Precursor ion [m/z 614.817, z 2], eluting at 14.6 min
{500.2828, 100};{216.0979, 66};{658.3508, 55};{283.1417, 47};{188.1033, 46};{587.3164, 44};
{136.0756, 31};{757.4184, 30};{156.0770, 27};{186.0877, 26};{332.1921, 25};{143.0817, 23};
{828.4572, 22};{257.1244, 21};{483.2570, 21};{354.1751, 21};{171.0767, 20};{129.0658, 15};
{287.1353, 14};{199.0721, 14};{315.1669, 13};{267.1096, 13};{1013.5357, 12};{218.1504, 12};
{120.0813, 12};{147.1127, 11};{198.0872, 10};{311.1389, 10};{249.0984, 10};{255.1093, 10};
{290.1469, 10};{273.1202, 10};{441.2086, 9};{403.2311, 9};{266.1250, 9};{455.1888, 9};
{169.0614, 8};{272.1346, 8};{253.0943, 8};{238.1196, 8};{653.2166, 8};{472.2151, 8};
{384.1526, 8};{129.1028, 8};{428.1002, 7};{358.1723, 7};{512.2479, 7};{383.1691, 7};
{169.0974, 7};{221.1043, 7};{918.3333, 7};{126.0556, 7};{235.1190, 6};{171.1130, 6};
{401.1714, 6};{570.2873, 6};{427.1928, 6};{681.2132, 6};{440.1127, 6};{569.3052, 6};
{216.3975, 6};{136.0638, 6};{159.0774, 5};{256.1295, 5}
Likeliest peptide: NTGQAVASPANAK, probability 0.99
Formula: C50H85N17O19 | Calculated mass: 1227.6208 Da | Explained intensity: 71% | Bond coverage: 11 of 12 | Source protein: X8 domain-containing protein (PROFUN_02127, A0A2P6NZ70) | Protein's organism: Planoprotostelium fungivorum | Observed mass: 1227.619 Da | Stretches of unproven order: N1-T2
Marked peaks: y1-H2O+ 129.1028 | y1+ 147.1127 | int(TG) 159.0774 | int(PA) 169.0974 | int(AV) 171.1130 | int(GQ) 186.0877 | a2+ 188.1033 | b2-H2O+ 198.0872 | b2-NH3+ 199.0721 | b2+ 216.0979 | y2+ 218.1504 | int(ASP-H2O) 238.1196 | b3-H2O+ 255.1093 | int(ASP) 256.1295 | int(GQA) 257.1244 | b3+ 273.1202 | int(PAN) 283.1417 | int(TGQ) 287.1353 | y3-NH3+ 315.1669 | y3+ 332.1921 | int(PANA) 354.1751 | int(TGQA) 358.1723 | b4-H2O+ 383.1691 | b4-NH3+ 384.1526 | y4+ 403.2311 | b5-NH3+ 455.1888 | b5+ 472.2151 | y5-NH3+ 483.2570 | y5+ 500.2828 | y6-H2O+ 569.3052 | y6-NH3+ 570.2873 | y6+ 587.3164 | y7+ 658.3508 | y8+ 757.4184 | y9+ 828.4572 | y11+ 1013.5357

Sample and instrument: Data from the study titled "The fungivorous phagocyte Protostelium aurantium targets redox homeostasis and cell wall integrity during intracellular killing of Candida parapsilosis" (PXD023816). The study's record names Lodderomyces parapsilosis and Planoprotostelium fungivorum. Recorded for this sample: material: amoeba trophozoite cytoplasmic granules; medium: 2 mM phosphate buffer with Candida parapsilosis as food; extract: 2% acetic acid extract of membrane pellet, 10 kDa concentrated. The digestion used trypsin. Measured on Q Exactive HF.